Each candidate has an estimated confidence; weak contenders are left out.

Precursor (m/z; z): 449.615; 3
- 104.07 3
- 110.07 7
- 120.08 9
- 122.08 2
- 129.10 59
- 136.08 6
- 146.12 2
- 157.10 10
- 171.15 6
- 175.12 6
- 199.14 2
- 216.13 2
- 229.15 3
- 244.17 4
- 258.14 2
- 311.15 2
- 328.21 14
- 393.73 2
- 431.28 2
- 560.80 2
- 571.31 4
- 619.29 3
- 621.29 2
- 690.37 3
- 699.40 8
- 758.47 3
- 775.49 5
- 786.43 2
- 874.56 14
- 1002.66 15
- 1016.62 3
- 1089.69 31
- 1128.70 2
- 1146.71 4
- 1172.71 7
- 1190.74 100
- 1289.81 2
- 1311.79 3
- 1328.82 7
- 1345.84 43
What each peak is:
- y10, 1190.74
- a2, 129.10
- y9, 1089.69
- y8, 1002.66
- y7, 874.56
- b2, 157.10
- immonium F, 120.08
- b11, 1172.71
- y1, 175.12
- y6, 775.49
- y6-NH3, 758.47
- b10, 1016.62
- int(SK), 216.13
- b3, 258.14
- y11, 1289.81
What it could be: {"GVTSKVFLAIRR": "confident, 99%"}
Mods: none
Elemental formula: C61H107N19O15
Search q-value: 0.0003
Source protein: Stanniocalcin-1 (STC1, P52823)
Position in protein: 102-113
Protein's organism: Homo sapiens

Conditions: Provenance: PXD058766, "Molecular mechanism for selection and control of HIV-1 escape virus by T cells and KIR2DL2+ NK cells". The study covers Homo sapiens and Human immunodeficiency virus 1. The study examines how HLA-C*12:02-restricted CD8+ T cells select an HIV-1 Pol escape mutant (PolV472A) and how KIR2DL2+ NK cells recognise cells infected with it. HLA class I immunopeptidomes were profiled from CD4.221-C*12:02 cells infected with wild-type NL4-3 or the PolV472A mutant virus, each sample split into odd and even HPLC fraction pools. Experimental condition: strain: CD4.221-C*12:02; material: B lymphoblastoid cells; treatment: HIV-1 NL4-3 PolV472A infection; genotype: virus Pol V472A mutant; time: 3 days post infection; extract: HLA class I peptides (W6/32 immunoprecipitation); fraction: even fraction pool. Was there a digestion step? No, the peptides were measured without protease treatment. Acquired on Q Exactive HF.